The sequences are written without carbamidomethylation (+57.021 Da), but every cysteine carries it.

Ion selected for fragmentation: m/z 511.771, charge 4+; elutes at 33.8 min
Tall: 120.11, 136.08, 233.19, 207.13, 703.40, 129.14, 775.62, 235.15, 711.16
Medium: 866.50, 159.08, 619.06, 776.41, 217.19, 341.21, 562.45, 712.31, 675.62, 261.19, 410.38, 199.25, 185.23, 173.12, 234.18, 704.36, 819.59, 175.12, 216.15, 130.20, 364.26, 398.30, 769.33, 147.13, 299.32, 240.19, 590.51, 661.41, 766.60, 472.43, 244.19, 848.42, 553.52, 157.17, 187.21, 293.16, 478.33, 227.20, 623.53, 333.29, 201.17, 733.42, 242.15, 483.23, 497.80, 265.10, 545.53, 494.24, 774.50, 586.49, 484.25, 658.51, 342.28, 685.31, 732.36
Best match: FLAYEALLEKYPQHHGK
Assignment confidence: 99%
Alternative assignments: none
PTMs: none
Molecular formula: C97H142N24O25
Monoisotopic mass: 2043.0578 Da
Matched intensity: 45%
Backbone bonds with an ion: 12 of 16
Protein match: Trehalose-6-phosphate synthase (otsA, Q8XCE7)
Location: 274-290
Precursor neutral mass: 2043.055 Da
Stretches of unproven order: F1-L2, A3-Y4, P12-Q13, H15-G16
Annotation: Imm-F (120.11), y1-H2O (129.14), Imm-Y (136.08), y1 (147.13), a2 (233.19), b2 (261.19), y3 (341.21), y4 (478.33), y8++ (497.80), y9++ (562.45), y10++ (619.06), y11++ (675.62), y6 (703.40), y6 M+1 (704.36), y12++ (711.16), y13++ (775.62), y7 (866.50)

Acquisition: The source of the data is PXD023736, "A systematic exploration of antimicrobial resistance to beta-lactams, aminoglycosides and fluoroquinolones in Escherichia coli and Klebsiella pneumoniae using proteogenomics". The material is from Escherichia coli. Clinical Escherichia coli and Klebsiella pneumoniae isolates were profiled by whole genome sequencing, broth microdilution susceptibility testing and shotgun proteomics to see which antimicrobial resistance proteins can be detected by LC-MS/MS and explain resistance to beta-lactams, aminoglycosides and fluoroquinolones. Protein abundances, including porins, were compared between resistant and susceptible isolates. Sample conditions: material: cell pellet; medium: Mueller-Hinton II broth; time: overnight culture. Protease used: trypsin. The spectra come from Orbitrap Fusion Lumos, and fragmentation was by HCD. Expect fragment mass errors of up to 0.5 m/z.